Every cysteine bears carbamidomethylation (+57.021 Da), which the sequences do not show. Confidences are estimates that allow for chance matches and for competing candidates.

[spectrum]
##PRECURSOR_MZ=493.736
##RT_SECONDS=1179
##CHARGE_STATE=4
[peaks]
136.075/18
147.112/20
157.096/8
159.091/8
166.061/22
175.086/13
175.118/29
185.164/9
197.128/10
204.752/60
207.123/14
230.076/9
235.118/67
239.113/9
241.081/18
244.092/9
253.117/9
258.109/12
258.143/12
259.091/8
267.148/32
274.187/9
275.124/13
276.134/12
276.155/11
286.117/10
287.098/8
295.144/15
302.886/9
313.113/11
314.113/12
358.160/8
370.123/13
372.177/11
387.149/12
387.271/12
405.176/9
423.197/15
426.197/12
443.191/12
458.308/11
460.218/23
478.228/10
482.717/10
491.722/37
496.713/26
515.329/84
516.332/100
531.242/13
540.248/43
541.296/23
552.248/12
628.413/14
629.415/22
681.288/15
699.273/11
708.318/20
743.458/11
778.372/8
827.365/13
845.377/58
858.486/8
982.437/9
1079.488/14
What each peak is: 147.112 = y1 +K, 276.155 = y2 +E, 478.228 = y3 +W[+15.9949], 708.318 = y5 +TE, 845.377 = y6 +H, 982.437 = y7 +H, 491.722 = y7(2+), 1079.488 = y8 +P, 540.248 = y8(2+), 295.144 = b2 +FF, 423.197 = b3 +Q, 552.248 = b4 +E, 681.288 = b5 +E, 258.143 = y2-H2O, 460.218 = y3-H2O, 827.365 = y6-H2O, 482.717 = y7-H2O(2+), 531.242 = y8-H2O(2+), 267.148 = a2, 358.160 = internal-EEV, 372.177 = internal-PHH, 387.149 = internal-QEE, 405.176 = internal-FQE, 159.091 = immonium W
Top hit: FFQEEVIPHHTEW[+15.9949]EK
Conf.: 90%
Molecular formula: C92H126N22O27
Intensity explained: 36%
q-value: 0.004
Order taken from the database: V6-I7, T11-E12

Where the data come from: organism=Mus musculus. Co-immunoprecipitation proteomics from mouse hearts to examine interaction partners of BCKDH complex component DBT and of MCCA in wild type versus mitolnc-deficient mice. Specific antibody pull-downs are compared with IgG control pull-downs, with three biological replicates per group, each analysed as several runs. Sample conditions: genotype: wild type; treatment: anti-MCCA antibody pull-down. Digestion protease: trypsin. The instrument was Q Exactive, and the fragmentation method was HCD.